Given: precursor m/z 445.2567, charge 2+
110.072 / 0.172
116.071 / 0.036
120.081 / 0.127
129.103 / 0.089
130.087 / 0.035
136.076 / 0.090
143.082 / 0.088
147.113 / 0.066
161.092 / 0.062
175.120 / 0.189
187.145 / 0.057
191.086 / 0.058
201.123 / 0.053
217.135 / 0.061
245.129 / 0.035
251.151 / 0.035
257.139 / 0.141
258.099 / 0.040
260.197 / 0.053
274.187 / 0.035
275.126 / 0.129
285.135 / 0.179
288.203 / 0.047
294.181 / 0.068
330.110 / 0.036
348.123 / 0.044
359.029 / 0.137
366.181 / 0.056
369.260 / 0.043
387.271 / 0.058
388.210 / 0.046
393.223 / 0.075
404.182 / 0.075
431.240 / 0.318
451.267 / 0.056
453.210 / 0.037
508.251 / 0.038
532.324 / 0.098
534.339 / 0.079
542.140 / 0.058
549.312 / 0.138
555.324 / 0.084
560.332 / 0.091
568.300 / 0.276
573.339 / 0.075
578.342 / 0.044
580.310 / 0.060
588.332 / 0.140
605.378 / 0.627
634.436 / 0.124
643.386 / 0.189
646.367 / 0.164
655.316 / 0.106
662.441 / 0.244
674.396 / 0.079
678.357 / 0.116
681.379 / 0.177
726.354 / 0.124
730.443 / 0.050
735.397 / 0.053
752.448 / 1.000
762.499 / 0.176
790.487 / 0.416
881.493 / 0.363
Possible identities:
  HFAFLVR - high, 99%
Mods: none
Calculated mass: 888.4970 Da
Precursor mass error: +2.1 ppm
Matched intensity: 33%
From protein: Histone arginine methyltransferase PRMT5 (BN1205_030240, B9QN11)
Location: 426-432
Peak identities: Imm-H = 110.072, Imm-F = 120.081, y1 = 175.120, a2 = 257.139, y2 = 274.187, b2 = 285.135, internal-FAF = 366.181, y3-H2O = 369.260, y3 = 387.271, y4 = 534.339, y5 = 605.378, y6 = 752.448

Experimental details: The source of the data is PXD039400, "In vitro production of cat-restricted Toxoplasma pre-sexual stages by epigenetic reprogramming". Organisms in this study: Homo sapiens and Toxoplasma gondii RH. The sample: strain: RH AP2XII-1 mAID / AP2XI-2 mAID; material: infected human foreskin fibroblast cells; genotype: AP2XII-1 and AP2XI-2 conditional double knockdown (auxin-inducible degron); treatment: indole-3-acetic acid (AP2 depletion); time: 48 h; medium: DMEM with 10% fetal bovine serum. Proteolytic enzyme: trypsin. What were the spectra measured on? Q Exactive HF.